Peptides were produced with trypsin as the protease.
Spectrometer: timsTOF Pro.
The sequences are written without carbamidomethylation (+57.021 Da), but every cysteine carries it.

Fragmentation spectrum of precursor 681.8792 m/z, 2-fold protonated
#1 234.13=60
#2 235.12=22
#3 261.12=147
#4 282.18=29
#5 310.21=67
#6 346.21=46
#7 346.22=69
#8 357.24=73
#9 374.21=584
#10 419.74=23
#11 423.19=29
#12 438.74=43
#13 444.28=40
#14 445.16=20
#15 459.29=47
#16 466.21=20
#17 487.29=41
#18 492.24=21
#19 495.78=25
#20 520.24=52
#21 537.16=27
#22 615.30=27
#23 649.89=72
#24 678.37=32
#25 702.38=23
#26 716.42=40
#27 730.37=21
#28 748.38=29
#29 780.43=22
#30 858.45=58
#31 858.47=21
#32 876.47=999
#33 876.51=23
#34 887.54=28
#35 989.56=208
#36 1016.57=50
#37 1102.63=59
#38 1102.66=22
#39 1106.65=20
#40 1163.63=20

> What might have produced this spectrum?
M(+15.99)LLIPTSFSPLK [high]

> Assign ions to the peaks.
261.12 (b2) | 310.21 (b3-CH4SO) | 346.22 (a3) | 357.24 (y3) | 374.21 (b3) | 423.19 (internal-TSFS) | 438.74 (y8^2) | 444.28 (y4) | 459.29 (a4) | 487.29 (b4) | 520.24 (internal-PTSFS) | 678.37 (y6) | 858.47 (y8-H2O) | 876.47 (y8) | 989.56 (y9) | 1102.66 (y10)